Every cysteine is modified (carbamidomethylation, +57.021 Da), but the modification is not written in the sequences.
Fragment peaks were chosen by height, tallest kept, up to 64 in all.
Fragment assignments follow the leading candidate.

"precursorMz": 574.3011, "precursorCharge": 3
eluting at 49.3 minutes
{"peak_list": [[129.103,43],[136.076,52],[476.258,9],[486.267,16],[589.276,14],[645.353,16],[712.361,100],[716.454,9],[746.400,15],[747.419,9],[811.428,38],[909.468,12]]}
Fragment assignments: 712.361 [b6]; 136.076 [imm Y]; 129.103 [y1-H2O]; 811.428 [b7]; 645.353 [y6]; 486.267 [b4]; 746.400 [y7]; 909.468 [y8]
Candidate sequences: {"REVTPEVYTAIQDAK picked at isotope +1": "90%"}
Backbone bonds with an ion: 5 of 14 | Observed mass: 1719.881 Da (M+1 peak)

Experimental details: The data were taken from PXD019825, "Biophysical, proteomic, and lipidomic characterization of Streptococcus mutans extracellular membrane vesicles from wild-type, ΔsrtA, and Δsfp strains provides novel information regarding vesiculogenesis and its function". Sample source (organism): Streptococcus mutans serotype C. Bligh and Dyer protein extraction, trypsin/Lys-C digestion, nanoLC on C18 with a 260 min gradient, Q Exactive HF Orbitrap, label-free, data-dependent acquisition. Recorded for this sample: material: cytoplasmic membrane; medium: Terleckyj defined medium; genotype: sfp deletion. Digested with trypsin. The measurements were made on Q Exactive HF.